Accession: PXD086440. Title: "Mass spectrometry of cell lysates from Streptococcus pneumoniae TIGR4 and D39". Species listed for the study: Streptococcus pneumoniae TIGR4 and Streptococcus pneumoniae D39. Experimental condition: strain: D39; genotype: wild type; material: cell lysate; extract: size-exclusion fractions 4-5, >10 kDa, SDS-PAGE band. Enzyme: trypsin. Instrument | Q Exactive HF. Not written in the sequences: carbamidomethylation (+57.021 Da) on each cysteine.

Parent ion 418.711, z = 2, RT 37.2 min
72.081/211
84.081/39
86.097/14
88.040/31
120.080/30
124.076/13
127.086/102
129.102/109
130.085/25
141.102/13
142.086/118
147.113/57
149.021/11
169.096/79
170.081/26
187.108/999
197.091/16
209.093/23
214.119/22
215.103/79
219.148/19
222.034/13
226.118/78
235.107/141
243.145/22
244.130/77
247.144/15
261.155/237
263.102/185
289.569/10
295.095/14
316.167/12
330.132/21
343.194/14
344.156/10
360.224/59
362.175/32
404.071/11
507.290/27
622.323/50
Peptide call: DVDFVNK
Conf.: very high, 99%
Modified residues: none; Formula: C37H57N9O13; Calculated mass: 835.4076 Da; Intensity explained: 81%; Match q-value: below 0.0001; Stretches of unproven order: D1-V2
Identified fragments: 187.108 is a2; 261.155 is y2; 72.081 is immonium V; 263.102 is internal DF; 235.107 is internal DF-CO; 129.102 is y1-H2O; 215.103 is b2; 244.130 is y2-NH3; 360.224 is y3; 147.113 is y1; 622.323 is y5; 84.081 is immonium K-NH3; 88.040 is a1; 120.080 is immonium F; 507.290 is y4; 130.085 is y1-NH3; 243.145 is y2-H2O; 214.119 is internal VN; 330.132 is b3; 219.148 is internal FV-CO; 197.091 is b2-H2O; 247.144 is internal FV; 343.194 is y3-NH3